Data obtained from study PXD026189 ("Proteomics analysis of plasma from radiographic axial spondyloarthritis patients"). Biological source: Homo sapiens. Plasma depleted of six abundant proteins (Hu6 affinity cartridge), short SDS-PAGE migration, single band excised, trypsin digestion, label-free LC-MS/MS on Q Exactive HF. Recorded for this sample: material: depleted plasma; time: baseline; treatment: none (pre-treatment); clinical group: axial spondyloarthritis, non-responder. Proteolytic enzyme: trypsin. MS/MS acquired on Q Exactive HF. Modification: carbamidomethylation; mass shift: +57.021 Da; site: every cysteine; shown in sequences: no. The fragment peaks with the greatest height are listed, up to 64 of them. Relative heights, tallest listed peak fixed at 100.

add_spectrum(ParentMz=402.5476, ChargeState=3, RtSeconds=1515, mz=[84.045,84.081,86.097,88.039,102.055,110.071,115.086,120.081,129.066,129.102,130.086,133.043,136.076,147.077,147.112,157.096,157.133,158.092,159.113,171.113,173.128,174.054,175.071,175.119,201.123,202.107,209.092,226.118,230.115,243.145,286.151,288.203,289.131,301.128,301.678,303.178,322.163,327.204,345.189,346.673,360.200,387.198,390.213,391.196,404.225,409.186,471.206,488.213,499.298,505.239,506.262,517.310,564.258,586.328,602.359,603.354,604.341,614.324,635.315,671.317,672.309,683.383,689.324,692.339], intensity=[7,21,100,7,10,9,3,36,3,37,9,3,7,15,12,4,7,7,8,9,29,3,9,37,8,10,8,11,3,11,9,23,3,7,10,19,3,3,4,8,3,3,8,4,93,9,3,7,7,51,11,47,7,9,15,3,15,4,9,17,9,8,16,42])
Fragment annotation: y1 +R (175.119) | y2 +Q (303.178) | y3 +T (404.225) | y4 +L (517.310) | y5 +S (604.341) | b2 +NK (243.145) | b3 +F (390.213) | b4 +D (505.239) | b6 +PS (689.324) | y1-NH3 (158.092) | y2-NH3 (286.151) | y3-NH3 (387.198) | y4-H2O (499.298) | y5-H2O (586.328) | y6-H2O (683.383) | b2-NH3 (226.118) | b4-NH3 (488.213) | b6-H2O (671.317) | internal-SL-CO (173.128) | internal-SL (201.123) | internal-TQ (230.115) | internal-KFD (391.196) | immonium Q-NH3 (84.045) | immonium K-NH3 (84.081) | immonium L/I (86.097) | immonium D (88.039) | immonium F (120.081)
Leading candidate: NKFDPSLTQR (prob. 98%)
Elemental formula: C52H84N16O17; Intensity explained: 63%; Bond coverage: 8 of 9; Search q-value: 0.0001; Residues whose order the peaks leave open: N1-K2